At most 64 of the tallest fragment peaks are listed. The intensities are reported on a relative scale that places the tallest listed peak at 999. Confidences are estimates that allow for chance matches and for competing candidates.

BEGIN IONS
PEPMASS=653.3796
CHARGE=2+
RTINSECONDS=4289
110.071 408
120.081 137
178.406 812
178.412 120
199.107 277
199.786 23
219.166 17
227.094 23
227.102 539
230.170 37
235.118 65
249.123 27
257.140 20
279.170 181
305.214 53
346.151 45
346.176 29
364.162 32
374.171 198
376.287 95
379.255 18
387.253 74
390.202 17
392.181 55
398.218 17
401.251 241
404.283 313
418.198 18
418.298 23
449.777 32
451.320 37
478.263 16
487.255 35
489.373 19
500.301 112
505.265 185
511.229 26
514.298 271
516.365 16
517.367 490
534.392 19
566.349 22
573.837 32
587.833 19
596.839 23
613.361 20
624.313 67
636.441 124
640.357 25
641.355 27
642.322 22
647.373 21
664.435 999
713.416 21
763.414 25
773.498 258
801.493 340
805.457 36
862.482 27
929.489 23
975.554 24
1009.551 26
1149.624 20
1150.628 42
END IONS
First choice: (tmtpro)-VIFHPEFL
ID confidence: firm, 99%
Chemical formula: C59[13C]7H97N11[15N]2O14; Calculated mass: 1304.7453 Da; Precursor mass error: -0.5 ppm; Backbone bonds with an ion: 7 of 7; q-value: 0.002; Protein: Glycogen [starch] synthase, muscle (GYS1, P13807); Protein's organism: Homo sapiens; Specificity: one end was not made by the enzyme
Fragment ions: imm(H) (110.071); imm(F) (120.081); internal PE-CO (199.107); internal PE (227.102); internal HP (235.118); y_2 (279.170); intact tag (305.214); internal HPE-H2O (346.151); internal HPE (364.162); internal PEF (374.171); a_1 (376.287); y_3-H2O (390.202); internal IFH (398.218); b_4++ (401.251); b_1 (404.283); b_5++ (449.777); y_4-H2O (487.255); a_2 (489.373); y_4 (505.265); internal FHPE (511.229); b_6++ (514.298); b_2 (517.367); b_7++ (587.833); y_5-H2O (624.313); a_3 (636.441); y_5 (642.322); b_3 (664.435); a_4 (773.498); b_4 (801.493)

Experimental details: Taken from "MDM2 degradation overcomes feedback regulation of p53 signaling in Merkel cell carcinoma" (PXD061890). The sample derives from Homo sapiens. Digestion enzyme: trypsin. Spectra were recorded on Orbitrap Fusion Lumos using HCD fragmentation.